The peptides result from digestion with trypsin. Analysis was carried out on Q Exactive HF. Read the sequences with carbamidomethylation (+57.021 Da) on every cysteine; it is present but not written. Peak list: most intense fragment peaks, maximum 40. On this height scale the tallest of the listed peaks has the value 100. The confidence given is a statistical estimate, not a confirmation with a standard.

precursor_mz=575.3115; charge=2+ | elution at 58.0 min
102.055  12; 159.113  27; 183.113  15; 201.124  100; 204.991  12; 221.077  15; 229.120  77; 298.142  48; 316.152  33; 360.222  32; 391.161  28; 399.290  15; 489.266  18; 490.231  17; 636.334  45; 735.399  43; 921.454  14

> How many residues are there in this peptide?
10 residues in total.

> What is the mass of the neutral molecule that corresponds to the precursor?
1148.608 Da = 2 × (m/z − 1.00728).

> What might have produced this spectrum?
VESVVFENVK
Estimated confidence: near certain

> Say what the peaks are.
immonium E 102.06 | a2 201.12 | b2 229.12 | b3-H2O 298.14 | b3 316.15 | y3 360.22 | int(FEN) 391.16 | y4 489.27 | int(VFEN) 490.23 | y5 636.33 | y6 735.40